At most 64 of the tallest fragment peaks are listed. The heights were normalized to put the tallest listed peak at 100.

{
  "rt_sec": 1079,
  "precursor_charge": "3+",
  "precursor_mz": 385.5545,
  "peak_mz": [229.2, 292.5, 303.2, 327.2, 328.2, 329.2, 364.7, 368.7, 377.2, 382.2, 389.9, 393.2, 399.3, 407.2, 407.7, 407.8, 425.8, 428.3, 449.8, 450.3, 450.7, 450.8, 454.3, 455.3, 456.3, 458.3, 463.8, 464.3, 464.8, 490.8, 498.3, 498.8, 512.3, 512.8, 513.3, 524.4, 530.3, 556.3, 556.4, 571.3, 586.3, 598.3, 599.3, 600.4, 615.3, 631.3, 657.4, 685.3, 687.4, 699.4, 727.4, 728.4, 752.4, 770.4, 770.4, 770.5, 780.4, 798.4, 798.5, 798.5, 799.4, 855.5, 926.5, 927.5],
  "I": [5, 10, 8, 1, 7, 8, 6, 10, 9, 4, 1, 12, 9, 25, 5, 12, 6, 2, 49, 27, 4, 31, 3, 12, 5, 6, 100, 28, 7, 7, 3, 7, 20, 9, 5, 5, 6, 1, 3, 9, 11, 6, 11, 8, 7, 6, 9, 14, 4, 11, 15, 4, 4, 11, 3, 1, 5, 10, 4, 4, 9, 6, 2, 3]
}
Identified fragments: {"458.3": "y4", "463.8": "y8(2+) or b8(2+)", "512.3": "b9(2+)", "571.3": "y5", "699.4": "y6", "770.4": "y7"}
Possible identities: {"EVRAKLNDPL": "99%"}
Modifications: none | Bonds covered: 5 of 9 | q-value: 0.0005 | Protein: Testis-expressed protein 11 (TEX11, Q8IYF3) | Location: 746-755 | Precursor neutral mass: 1153.642 Da

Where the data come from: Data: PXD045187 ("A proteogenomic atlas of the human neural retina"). Taxon: Homo sapiens. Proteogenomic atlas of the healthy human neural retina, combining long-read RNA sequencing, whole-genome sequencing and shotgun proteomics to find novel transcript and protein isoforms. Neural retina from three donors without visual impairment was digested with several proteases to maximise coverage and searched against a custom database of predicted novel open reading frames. Recorded for this sample: material: neural retina; clinical group: healthy (no visual impairment). The digestion used chymotrypsin. Spectra were acquired on timsTOF Pro 2. MS2 resolution: low (0.5 m/z tolerance).